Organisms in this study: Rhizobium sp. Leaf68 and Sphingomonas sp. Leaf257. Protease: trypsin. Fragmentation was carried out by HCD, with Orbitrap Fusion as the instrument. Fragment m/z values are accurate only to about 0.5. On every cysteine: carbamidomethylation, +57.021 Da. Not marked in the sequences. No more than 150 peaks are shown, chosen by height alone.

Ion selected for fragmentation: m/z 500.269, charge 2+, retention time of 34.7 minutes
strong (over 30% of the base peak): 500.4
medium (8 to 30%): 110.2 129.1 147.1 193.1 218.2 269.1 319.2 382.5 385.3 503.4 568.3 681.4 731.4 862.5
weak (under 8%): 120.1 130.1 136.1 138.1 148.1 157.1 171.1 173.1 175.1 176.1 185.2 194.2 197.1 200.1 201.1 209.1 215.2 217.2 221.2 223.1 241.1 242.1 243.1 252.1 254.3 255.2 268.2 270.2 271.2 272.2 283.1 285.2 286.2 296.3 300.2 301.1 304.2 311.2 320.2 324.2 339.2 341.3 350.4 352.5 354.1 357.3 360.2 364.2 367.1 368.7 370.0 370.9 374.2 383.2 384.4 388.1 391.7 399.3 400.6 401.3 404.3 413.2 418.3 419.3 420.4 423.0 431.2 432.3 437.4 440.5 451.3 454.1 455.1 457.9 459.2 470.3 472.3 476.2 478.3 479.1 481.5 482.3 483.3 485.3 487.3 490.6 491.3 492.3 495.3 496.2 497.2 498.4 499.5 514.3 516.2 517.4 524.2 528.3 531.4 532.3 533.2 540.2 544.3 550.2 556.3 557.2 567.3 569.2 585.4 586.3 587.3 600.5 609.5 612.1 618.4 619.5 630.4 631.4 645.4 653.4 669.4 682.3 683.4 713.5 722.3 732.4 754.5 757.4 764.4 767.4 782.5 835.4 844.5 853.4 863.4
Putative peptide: HMIDALTAK [almost certain]
Formula: C43H74N12O13S
Monoisotopic mass: 998.5219 Da
Explained intensity: 40%
Bonds covered: 8 of 8
Explained peaks: y1-18 129.1, y1 147.1, y2-18 200.1, y2 218.2, a2 241.1, b2 269.1, y3 319.2, b3-18 364.2, b7^2 391.7, y4 432.3, y5-18 485.3, precursor-18^2 491.3, b4 497.2, b4 13C 498.4, y5 503.4, b5 568.3, b5 13C 569.2, y6 618.4, y6 13C 619.5, a6 653.4, b6 681.4, b6 13C 682.3, y7-18 713.5, y7 731.4, y7 13C 732.4, b7-18 764.4, b7 782.5, b8-18 835.4, y8-18 844.5, b8 853.4, y8 862.5, y8 13C 863.4